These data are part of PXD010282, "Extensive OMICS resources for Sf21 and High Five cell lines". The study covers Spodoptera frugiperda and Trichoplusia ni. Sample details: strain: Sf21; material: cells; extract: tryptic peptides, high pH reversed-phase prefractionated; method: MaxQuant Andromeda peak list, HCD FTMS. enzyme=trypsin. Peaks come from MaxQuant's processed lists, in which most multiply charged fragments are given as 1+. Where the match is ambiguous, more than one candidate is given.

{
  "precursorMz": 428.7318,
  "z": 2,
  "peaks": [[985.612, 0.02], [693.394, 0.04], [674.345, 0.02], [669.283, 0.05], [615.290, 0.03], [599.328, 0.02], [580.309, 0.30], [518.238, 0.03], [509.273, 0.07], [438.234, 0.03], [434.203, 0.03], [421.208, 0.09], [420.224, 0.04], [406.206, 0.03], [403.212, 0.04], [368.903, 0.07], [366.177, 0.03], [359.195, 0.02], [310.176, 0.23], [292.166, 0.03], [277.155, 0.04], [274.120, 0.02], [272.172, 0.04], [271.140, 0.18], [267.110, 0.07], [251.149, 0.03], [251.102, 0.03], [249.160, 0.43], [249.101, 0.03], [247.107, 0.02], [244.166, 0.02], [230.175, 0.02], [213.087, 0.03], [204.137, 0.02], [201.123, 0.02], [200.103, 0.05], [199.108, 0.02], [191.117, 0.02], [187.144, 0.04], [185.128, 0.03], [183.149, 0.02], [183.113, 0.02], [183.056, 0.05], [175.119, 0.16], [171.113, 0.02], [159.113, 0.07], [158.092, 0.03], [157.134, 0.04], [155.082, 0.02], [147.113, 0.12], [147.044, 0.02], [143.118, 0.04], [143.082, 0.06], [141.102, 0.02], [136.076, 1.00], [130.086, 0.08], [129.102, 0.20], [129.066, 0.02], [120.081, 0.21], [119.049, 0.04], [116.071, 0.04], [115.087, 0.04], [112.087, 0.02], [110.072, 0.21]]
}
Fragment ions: internal AA-28 = 115.087, y1-18 = 129.102, y1-17 = 130.086, immonium Y = 136.076, internal AA = 143.082, y1 = 147.113, internal IA-28 = 157.134, internal IA = 185.128, internal AQ = 200.103, a2 = 249.160, internal AAQ = 271.140, b2 = 277.155, y2-18 = 292.166, y2 = 310.176, y3-18 = 420.224, y3-17 = 421.208, internal AAQY = 434.203, y3 = 438.234, y4 = 509.273, y5 = 580.309, y6 = 693.394
Sequence: YIAAQYK
Estimated confidence: 99%
Modifications: none
Chemical formula: C41H61N9O11
Monoisotopic mass: 855.4491 Da
Precursor mass error: -0.0 ppm
Matched intensity: 64%
Cleavages seen: 6 of 6
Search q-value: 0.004
Precursor neutral mass: 855.449 Da